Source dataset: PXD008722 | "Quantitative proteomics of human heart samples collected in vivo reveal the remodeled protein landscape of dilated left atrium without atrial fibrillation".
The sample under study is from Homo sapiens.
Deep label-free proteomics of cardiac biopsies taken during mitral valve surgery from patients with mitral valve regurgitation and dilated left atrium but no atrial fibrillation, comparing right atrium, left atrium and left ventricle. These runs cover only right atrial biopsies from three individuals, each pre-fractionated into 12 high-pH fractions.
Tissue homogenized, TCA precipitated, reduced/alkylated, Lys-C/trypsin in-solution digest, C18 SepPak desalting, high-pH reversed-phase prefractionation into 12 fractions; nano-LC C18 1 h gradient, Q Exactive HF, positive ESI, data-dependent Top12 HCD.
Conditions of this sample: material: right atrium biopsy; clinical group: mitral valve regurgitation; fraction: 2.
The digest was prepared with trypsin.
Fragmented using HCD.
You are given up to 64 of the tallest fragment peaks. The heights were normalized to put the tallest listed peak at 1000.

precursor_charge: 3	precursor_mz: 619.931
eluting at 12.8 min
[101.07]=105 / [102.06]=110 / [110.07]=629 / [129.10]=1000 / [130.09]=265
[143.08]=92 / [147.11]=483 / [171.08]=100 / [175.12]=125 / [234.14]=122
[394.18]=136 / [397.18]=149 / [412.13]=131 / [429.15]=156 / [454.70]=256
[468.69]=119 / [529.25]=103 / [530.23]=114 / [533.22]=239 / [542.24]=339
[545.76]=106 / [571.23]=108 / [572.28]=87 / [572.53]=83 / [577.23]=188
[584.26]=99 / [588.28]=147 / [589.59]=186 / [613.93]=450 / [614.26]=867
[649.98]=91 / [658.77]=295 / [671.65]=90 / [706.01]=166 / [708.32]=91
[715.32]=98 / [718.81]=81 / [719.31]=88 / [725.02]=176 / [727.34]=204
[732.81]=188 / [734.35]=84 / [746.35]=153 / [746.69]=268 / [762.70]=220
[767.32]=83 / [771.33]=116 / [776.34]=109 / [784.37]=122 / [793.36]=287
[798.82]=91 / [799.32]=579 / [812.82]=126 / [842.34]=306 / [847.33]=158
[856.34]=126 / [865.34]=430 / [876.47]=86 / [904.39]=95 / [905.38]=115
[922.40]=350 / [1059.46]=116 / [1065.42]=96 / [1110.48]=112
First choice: C(+39.99)ERLPC(+57.02)HENREC(+57.02)SK - 70% or another sequence or form - 30%
Peaks accounted for:
* 102.06 = immonium E
* 110.07 = immonium H
* 129.10 = y1-H2O
* 130.09 = y1-NH3
* 147.11 = y1
* 234.14 = y2
* 394.18 = y3
* 397.18 = y6 2+
* 412.13 = b3-NH3
* 429.15 = b3
* 468.69 = b7 2+
* 529.25 = y12 3+
* 530.23 = y8 2+
* 533.22 = b8 2+
* 542.24 = b4
* 613.93 = parent-H2O 3+
* 614.26 = parent-NH3 3+
* 658.77 = y10 2+
* 715.32 = y11 2+
* 732.81 = b11 2+
* 771.33 = a6
* 776.34 = y6-NH3
* 784.37 = y12-H2O 2+
* 793.36 = y6
* 799.32 = b6
* 812.82 = b12 2+
* 847.33 = b13-H2O 2+
* 856.34 = b13 2+
* 904.39 = y7-H2O
* 905.38 = y7-NH3
* 922.40 = y7
* 1059.46 = y8
* 1065.42 = b8